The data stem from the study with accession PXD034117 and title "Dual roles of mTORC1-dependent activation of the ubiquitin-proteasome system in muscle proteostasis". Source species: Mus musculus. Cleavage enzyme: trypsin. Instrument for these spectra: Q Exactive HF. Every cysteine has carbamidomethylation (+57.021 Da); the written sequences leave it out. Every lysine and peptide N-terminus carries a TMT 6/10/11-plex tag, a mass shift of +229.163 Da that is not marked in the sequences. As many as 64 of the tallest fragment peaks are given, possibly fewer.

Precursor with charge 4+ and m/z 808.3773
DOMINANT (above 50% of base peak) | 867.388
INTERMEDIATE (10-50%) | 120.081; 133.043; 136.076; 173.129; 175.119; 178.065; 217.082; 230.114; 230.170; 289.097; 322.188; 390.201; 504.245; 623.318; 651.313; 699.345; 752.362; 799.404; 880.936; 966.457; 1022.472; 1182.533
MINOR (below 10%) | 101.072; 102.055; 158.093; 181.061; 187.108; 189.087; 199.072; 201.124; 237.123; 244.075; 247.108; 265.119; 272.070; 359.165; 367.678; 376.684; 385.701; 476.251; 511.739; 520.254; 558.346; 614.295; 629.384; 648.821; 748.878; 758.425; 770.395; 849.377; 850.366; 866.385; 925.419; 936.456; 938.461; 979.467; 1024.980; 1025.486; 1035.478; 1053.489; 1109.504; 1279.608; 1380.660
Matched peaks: b5 = 867.388; y2 = 322.188; b2 = 504.245; b3 = 651.313; imm. F = 120.081; b6 = 966.457; imm. C(cam) = 133.043; CQ internal = 289.097; y14^2 = 799.404; y1 = 175.119; y12^2 = 699.345; y8-NH3 = 1022.472; y15^2 = 880.936; b4 = 752.362; TD internal = 217.082; imm. Y = 136.076; TV-CO internal = 173.129; b1 = 390.201; whole tag = 230.170; a3 = 623.318; b8 = 1182.533; y5^2 = 385.701; b7 = 1053.489; y9-NH3 = 1109.504; y13^2 = 748.878; y5 = 770.395; y4 = 614.295; b7-H2O = 1035.478; TV internal = 201.124; y11^2 = 648.821; YT-H2O internal = 247.108; y17^2 13C = 1025.486; imm. Q = 101.072; imm. E = 102.055; y12-NH3 = 1380.660; VS internal = 187.108; y8^2 = 520.254; y8-NH3^2 = 511.739; y17^2 = 1024.980; y11-NH3 = 1279.608; y16-NH3^2 = 936.456; TD-H2O internal = 199.072; b5-NH3 = 850.366; YT internal = 265.119; TD-CO internal = 189.087; a6 = 938.461; YT-CO internal = 237.123; y7-NH3 = 925.419; a2 = 476.251; b5-H2O = 849.377; y1-NH3 = 158.093
What it could be: {"CNFTDVSECQYTVTGLSPGDRYEFR": 0.99}
PTMs: only the fixed ones
Explained intensity: 89%
Bonds covered: 18 of 24
From protein: Titin (Ttn, A2ASS6)
Location: 29692-29716
Taxon: Mus musculus
Precursor neutral mass: 3229.480 Da